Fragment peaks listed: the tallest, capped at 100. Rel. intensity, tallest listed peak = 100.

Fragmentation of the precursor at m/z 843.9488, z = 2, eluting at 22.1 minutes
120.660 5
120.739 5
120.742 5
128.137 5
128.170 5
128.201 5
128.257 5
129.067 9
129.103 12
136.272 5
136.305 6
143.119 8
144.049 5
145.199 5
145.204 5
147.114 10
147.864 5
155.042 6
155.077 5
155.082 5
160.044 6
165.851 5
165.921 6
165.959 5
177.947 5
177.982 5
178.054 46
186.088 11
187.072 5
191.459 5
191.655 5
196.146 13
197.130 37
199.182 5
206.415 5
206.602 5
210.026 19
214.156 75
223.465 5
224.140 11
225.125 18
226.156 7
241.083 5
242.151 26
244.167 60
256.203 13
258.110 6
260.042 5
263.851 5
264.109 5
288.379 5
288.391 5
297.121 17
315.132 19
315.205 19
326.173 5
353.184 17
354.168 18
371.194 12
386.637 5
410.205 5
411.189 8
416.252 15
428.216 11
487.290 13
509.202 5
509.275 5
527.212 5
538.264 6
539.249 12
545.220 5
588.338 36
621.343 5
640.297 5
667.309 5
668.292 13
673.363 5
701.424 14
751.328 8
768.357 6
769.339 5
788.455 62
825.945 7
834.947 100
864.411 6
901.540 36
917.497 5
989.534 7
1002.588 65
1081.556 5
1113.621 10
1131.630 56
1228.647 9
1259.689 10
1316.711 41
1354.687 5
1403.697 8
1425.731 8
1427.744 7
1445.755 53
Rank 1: QIEGQETLSITATAPK [99%]
Modified residues: none
Elemental formula: C72H123N19O27
Calculated monoisotopic mass: 1685.8836 Da
Explained intensity: 70%
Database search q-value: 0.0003
Taxon: Kuenenia stuttgartiensis
Peak identities: 129.103 [y1-H2O]; 147.114 [y1]; 186.088 [internal GQ]; 187.072 [internal EG]; 214.156 [a2]; 224.140 [b2-H2O]; 225.125 [b2-NH3]; 226.156 [y2-H2O]; 242.151 [b2]; 244.167 [y2]; 258.110 [internal QE]; 297.121 [internal EGQ-H2O]; 315.132 [internal EGQ]; 315.205 [y3]; 353.184 [b3-H2O]; 354.168 [b3-NH3]; 371.194 [b3]; 410.205 [b4-H2O]; 411.189 [b4-NH3]; 416.252 [y4]; 428.216 [b4]; 487.290 [y5]; 538.264 [b5-H2O]; 539.249 [b5-NH3]; 588.338 [y6]; 621.343 [y12-H2O++]; 667.309 [b6-H2O]; 668.292 [b6-NH3]; 701.424 [y7]; 768.357 [b7-H2O]; 769.339 [b7-NH3]; 788.455 [y8]; 834.947 [p-H2O++]; 901.540 [y9]; 1002.588 [y10]; 1081.556 [b10-H2O]; 1113.621 [y11-H2O]; 1131.630 [y11]; 1259.689 [y12]; 1316.711 [y13]; 1354.687 [b13-H2O]; 1425.731 [b14-H2O]; 1427.744 [y14-H2O]; 1445.755 [y14]

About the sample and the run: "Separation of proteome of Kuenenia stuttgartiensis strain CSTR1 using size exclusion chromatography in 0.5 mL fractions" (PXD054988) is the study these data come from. Organism: Candidatus Kuenenia stuttgartensis. The sample: run type: fraction series; strain: CSTR1; material: cell extract; extract: size exclusion fraction F3 (0.5 mL); fraction: F3. Enzymatic digestion was performed using trypsin. How were the spectra acquired? On Orbitrap Fusion, using HCD.